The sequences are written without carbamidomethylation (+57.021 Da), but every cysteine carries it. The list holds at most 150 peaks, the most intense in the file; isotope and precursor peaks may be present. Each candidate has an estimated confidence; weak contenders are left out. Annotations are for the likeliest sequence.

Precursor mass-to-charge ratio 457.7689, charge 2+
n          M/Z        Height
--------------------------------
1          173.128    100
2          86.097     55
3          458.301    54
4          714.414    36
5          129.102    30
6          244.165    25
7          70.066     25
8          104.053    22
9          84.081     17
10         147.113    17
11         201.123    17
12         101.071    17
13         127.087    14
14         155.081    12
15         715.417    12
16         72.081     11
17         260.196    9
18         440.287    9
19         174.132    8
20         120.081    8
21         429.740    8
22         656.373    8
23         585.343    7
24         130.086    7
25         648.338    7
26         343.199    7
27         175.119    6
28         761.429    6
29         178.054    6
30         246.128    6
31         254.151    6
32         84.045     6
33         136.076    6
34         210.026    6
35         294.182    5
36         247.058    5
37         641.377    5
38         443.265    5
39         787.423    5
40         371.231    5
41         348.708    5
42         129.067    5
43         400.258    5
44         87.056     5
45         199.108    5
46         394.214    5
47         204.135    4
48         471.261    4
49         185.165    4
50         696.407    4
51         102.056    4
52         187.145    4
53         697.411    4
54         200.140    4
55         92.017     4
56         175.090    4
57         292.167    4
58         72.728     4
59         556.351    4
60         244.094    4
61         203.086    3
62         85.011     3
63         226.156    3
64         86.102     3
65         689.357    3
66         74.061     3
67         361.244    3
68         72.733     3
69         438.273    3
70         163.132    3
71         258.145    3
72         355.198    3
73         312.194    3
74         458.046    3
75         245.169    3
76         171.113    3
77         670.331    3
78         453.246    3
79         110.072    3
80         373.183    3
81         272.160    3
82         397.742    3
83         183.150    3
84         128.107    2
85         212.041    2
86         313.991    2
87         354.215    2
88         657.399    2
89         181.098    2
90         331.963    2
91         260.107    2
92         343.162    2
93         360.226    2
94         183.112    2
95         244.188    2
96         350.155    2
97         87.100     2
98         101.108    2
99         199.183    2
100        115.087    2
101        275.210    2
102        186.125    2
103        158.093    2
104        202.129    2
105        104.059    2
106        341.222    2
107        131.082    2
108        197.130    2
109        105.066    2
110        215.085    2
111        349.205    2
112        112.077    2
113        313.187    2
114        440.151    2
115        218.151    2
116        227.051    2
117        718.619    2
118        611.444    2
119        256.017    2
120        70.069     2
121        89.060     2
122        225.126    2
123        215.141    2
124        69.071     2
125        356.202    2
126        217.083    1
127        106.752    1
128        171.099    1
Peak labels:
173.128  a2
86.097  L/I immonium
714.414  y7
129.102  y1-H2O
244.165  y2
70.066  P immonium
84.081  K-NH3 immonium
147.113  y1
201.123  b2
101.071  Q immonium
715.417  y7 13C
174.132  a2 13C
130.086  y1-NH3
343.199  internal GTLA
254.151  internal IGT-H2O
84.045  Q-NH3 immonium
443.265  y4
348.708  y7-H2O²⁺
696.407  y7-H2O
187.145  internal TL-CO
226.156  y2-H2O
74.061  T immonium
258.145  b3
355.198  y3-NH3
245.169  y2 13C
171.113  internal IG
272.160  internal IGT
354.215  y3-H2O
657.399  y6
183.112  b2-H2O
87.100  L/I immonium 13C
101.108  K immonium
202.129  b2 13C
197.130  internal TL-H2O
313.187  internal LAQ
215.141  internal TL
356.202  y3-NH3 13C
Matches:
* SIGTLAQPK	firm
Error: -0.0 ppm
Explained intensity: 52%
Bonds covered: 5 of 8

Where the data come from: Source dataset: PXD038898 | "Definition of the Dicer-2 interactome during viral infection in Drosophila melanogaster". The sample comes from Drosophila melanogaster. Whole flies lysed, anti-GFP immunoprecipitation (uMACS), methanol/ammonium acetate precipitation, reduction-alkylation, trypsin digestion; nanoLC C18 reversed-phase, Q Exactive Plus, positive mode DDA, HCD; spectral counting. Enzyme used for proteolysis: trypsin.